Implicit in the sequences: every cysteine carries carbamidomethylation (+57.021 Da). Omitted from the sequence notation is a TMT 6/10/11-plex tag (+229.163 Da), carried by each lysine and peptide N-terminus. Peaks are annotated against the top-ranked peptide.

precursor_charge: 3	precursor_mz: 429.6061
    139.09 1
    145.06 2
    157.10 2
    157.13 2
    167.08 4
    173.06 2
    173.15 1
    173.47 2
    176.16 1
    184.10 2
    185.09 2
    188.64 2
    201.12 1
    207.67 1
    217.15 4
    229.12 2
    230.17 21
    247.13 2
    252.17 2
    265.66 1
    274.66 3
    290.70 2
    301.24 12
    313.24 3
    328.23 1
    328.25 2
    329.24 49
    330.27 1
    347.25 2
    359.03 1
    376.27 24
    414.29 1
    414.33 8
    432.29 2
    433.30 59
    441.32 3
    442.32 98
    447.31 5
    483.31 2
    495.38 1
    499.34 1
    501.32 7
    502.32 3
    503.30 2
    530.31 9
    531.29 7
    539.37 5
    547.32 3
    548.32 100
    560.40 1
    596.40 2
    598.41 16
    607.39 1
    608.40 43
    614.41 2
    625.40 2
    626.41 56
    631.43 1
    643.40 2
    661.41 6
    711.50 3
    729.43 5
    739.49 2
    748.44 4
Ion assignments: 376.27 y1 +K, 188.64 y1^2, 433.30 y2 +G, 217.15 y2^2, 329.24 b1 +V, 442.32 b2 +L, 301.24 a1, 414.33 a2, 201.12 int. VT, 229.12 int. LD, 230.17 intact tag
Proposed sequence: VLDPVTGK
P(correct): 0.70
Other possibilities: anything else - 0.30
Neutral mass: 1285.796 Da

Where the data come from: Sample organism: Thermochaetoides thermophila. Sample details: strain: CGMCC 3.17990; material: mycelium; medium: CCM medium; time: 3 days growth; temperature: 30, 50 and 55 °C mixed in one TMT set; fraction: 11. Digestion: trypsin. These are HCD spectra acquired on Q Exactive Plus.